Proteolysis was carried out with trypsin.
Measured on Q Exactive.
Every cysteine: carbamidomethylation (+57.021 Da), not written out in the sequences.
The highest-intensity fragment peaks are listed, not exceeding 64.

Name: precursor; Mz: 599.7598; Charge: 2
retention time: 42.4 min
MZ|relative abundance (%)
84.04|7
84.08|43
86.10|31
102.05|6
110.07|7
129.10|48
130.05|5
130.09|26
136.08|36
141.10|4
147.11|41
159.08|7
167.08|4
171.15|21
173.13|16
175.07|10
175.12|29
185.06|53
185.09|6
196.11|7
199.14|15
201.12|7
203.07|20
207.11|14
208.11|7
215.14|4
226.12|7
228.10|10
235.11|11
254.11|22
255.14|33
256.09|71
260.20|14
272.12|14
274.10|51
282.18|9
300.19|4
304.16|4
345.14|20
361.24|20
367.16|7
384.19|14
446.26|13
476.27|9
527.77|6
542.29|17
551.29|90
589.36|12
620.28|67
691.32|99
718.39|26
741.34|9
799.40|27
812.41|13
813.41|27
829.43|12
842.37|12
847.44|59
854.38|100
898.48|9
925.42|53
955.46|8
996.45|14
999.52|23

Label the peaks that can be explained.
84.04 = immonium E-H2O, 102.05 = immonium E, 136.08 = immonium Y, 159.08 = int SA, 175.07 = a2, 175.12 = y1, 185.06 = b2-H2O, 203.07 = b2, 207.11 = int AY-CO, 235.11 = int AY, 256.09 = b3-H2O, 274.10 = b3, 304.16 = y2, 345.14 = b4, 620.28 = y5, 691.32 = y6, 854.38 = y7, 925.42 = y8, 996.45 = y9

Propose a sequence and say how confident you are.
DSAAYAGCVER
Confidence: confident, 99%

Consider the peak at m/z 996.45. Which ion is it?
m/z 996.45 is labelled y9, which refers to the last 9 residues (AAYAGCVER), charge 1+.